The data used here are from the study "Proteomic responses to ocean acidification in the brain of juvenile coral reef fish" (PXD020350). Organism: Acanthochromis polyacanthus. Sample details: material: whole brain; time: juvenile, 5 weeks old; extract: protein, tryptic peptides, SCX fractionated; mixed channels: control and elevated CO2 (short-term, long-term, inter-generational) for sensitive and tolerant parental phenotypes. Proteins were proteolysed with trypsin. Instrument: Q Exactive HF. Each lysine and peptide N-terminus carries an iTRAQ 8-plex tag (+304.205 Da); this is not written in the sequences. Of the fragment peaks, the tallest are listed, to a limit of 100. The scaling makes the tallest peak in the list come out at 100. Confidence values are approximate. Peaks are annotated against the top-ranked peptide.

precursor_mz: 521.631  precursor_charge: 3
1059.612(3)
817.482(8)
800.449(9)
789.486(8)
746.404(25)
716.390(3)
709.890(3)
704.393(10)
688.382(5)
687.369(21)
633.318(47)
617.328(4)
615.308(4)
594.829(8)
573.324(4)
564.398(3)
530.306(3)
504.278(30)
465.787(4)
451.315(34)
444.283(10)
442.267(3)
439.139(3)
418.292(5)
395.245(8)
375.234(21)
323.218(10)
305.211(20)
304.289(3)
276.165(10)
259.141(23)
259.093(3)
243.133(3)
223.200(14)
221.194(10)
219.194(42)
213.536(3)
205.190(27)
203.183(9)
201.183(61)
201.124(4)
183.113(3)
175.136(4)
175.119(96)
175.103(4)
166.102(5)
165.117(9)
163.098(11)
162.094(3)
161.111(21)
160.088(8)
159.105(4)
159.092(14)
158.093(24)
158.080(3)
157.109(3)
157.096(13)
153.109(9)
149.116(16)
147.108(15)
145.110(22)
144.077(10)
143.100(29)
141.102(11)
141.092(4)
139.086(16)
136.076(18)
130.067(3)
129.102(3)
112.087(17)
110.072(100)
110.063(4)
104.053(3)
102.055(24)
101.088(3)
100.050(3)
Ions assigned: 175.119 y1 +R | 276.165 y2 +T | 375.234 y3 +V | 504.278 y4 +E | 633.318 y5 +E | 746.404 y6 +L | 704.393 b3 +REN | 817.482 b4 +L | 465.787 b5++ +L | 1059.612 b6 +E | 530.306 b6++ | 594.829 b7++ +E | 157.109 y1-H2O | 158.093 y1-NH3 | 259.141 y2-NH3 | 615.308 y5-H2O | 573.324 b2-NH3 | 687.369 b3-NH3 | 800.449 b4-NH3 | 789.486 a4 | 102.055 E immonium | 112.087 R-NH3 immonium | 305.211 whole tag
Sequence: RENLLEEVTR (confident)
Modifications: only the fixed ones
Elemental formula: C59[13C]7H115N20[15N]O22
Matched intensity: 40%
Source protein: 4-aminobutyrate aminotransferase, mitochondrial (A0A3Q1G5L0)